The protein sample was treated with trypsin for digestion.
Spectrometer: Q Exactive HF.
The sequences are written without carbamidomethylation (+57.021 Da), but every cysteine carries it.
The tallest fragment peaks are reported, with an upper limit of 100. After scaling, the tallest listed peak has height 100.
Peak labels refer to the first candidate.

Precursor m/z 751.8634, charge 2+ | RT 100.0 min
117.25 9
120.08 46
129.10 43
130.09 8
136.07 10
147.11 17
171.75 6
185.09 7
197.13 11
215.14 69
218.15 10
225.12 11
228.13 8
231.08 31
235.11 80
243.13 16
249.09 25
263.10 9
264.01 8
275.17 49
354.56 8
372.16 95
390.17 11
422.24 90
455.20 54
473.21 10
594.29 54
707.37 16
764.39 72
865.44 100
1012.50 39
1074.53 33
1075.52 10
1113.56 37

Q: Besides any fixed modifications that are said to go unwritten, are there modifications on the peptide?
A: Yes. What should be reported: oxidation on M3.

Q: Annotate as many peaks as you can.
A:
y1 147.11
y2 218.15
y3 275.17
y4 422.24
y6 594.29
y7 707.37
y8 764.39
y9 865.44
y10 1012.50
y11 1113.56
b2 243.13
b3 390.17
y1-H2O 129.10
y1-NH3 130.09
b2-H2O 225.12
b3-H2O 372.16
b4-H2O 473.21
a2 215.14
GLG internal 228.13
DF-CO internal 235.11
DF internal 263.10
immonium F 120.08

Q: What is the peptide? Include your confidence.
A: EIM[Oxidation]TFTGLGDFGAK (confidence 99%)

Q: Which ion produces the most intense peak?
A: m/z 865.44, ion y9, the last 9 residues (TGLGDFGAK), charge 1+.

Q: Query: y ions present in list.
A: y1, y2, y3, y4, y6, y7, y8, y9, y10 and y11.